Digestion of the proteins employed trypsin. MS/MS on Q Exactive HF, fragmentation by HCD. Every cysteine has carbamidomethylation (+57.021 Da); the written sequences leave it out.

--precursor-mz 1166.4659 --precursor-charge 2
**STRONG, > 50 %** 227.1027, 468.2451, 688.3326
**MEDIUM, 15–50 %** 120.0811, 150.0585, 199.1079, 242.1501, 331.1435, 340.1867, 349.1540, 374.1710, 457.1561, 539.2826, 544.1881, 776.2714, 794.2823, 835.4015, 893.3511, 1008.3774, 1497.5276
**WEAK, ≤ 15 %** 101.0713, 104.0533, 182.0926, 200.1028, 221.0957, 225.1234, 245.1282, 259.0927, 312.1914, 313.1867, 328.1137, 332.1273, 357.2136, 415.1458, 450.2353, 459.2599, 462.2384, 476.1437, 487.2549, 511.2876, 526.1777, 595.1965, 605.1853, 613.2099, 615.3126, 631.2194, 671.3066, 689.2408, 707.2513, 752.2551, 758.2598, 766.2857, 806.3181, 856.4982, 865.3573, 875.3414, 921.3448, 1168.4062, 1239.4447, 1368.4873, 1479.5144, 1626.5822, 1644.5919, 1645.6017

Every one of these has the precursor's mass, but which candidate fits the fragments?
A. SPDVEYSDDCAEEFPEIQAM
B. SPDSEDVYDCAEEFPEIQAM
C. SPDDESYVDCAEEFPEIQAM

Option C. b and y ions matched to peaks: 13 for A, 14 for B and 17 for C.

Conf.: 99%
Fragment matches: internal PE at 227.1027; y6 at 688.3326; internal PEIQ at 468.2451; y3-H2O at 331.1435; internal PEI at 340.1867; y1 at 150.0585; internal PEIQA at 539.2826; internal IQ at 242.1501; y3 at 349.1540; b5 at 544.1881; Imm-F at 120.0811; b8 at 893.3511; internal PDDE at 457.1561; y7 at 835.4015; b7-H2O at 776.2714; internal EFP at 374.1710; internal PE-CO at 199.1079; b13 at 1497.5276; b9 at 1008.3774; b7 at 794.2823; internal PDD at 328.1137; b4 at 415.1458; b6 at 631.2194; b8-H2O at 875.3414; internal IQA at 313.1867; y3-NH3 at 332.1273; internal QA at 200.1028; b14 iso1 at 1645.6017; y4 at 462.2384; b14 at 1644.5919; b5-H2O at 526.1777; b12 at 1368.4873; b6-H2O at 613.2099; internal FP at 245.1282; y2 at 221.0957; internal PDDESY at 707.2513; a7 at 766.2857; internal FPEI at 487.2549; y6-NH3 at 671.3066; b11 at 1239.4447; Imm-Q at 101.0713; internal DCAE at 476.1437; b10 at 1168.4062; internal EE at 259.0927; Imm-M at 104.0533; a8 at 865.3573; b14-H2O at 1626.5822; b13-H2O at 1479.5144